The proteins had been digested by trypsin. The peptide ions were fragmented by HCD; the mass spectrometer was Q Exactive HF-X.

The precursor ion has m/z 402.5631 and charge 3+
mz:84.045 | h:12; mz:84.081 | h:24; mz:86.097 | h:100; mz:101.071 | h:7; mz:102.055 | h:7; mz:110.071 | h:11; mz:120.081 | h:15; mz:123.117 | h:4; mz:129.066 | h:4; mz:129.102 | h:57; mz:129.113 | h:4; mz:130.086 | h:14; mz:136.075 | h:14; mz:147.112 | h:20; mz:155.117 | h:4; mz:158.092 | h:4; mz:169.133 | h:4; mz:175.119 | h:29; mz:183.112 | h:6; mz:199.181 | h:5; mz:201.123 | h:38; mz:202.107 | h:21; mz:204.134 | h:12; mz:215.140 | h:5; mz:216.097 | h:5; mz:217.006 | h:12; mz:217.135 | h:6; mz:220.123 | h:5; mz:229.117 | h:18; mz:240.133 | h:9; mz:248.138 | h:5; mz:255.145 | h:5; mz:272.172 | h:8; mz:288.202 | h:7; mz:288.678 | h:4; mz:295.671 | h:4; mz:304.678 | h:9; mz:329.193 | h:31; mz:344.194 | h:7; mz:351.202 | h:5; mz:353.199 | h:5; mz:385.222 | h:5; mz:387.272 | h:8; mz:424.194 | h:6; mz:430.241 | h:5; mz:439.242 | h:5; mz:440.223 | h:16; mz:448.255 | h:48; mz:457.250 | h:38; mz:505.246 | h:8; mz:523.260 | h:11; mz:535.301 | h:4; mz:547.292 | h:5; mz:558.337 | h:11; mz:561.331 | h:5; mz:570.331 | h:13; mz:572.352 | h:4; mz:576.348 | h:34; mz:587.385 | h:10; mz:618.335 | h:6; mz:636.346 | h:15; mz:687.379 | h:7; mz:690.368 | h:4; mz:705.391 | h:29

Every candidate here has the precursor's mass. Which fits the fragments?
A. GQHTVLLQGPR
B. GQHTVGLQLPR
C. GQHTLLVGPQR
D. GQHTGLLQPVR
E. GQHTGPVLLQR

A (GQHTVLLQGPR).

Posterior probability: 99%
Labelled peaks: imm(L/I) = 86.097, y4 = 457.250, y3 = 329.193, y1 = 175.119, y4-NH3 = 440.223, b6 = 636.346, y5 = 570.331, imm(Q-NH3) = 84.045, imm(H) = 110.071, b5 = 523.260, y2 = 272.172, b5-H2O = 505.246, imm(Q) = 101.071, b4 = 424.194, b6-H2O = 618.335, b8^2 = 439.242, b8-H2O^2 = 430.241, y2-NH3 = 255.145, a2 = 158.092, imm(R) = 129.113